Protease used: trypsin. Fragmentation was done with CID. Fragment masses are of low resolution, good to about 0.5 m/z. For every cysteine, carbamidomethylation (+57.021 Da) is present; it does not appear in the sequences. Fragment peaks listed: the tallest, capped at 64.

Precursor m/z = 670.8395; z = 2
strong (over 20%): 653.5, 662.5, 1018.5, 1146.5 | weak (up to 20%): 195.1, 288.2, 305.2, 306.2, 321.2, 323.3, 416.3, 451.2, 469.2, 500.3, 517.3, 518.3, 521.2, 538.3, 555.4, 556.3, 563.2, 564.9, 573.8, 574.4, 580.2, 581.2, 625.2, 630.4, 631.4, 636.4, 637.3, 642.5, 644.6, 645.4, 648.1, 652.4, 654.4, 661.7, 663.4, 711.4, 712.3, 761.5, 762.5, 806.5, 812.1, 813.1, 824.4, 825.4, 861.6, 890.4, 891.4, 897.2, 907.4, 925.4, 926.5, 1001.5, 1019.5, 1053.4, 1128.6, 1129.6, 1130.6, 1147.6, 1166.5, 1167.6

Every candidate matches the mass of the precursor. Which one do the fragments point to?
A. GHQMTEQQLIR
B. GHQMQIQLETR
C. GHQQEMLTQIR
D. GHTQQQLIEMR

C, namely GHQQEMLTQIR.

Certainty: secure, 99%
Annotation: 195.1 b2, 288.2 y2, 305.2 b3-H2O, 416.3 y3, 451.2 b4, 517.3 y4, 518.3 y4 13C, 564.9 y9-H2O++, 573.8 y9++, 580.2 b5, 581.2 b5 13C, 630.4 y5, 631.4 y5 13C, 642.5 y10++, 661.7 p-H2O++, 711.4 b6, 712.3 b6 13C, 761.5 y6, 762.5 y6 13C, 824.4 b7, 825.4 b7 13C, 890.4 y7, 891.4 y7 13C, 925.4 b8, 926.5 b8 13C, 1018.5 y8, 1019.5 y8 13C, 1053.4 b9, 1128.6 y9-H2O, 1129.6 y9-NH3, 1130.6 y9-NH3 13C, 1146.5 y9, 1147.6 y9 13C, 1166.5 b10, 1167.6 b10 13C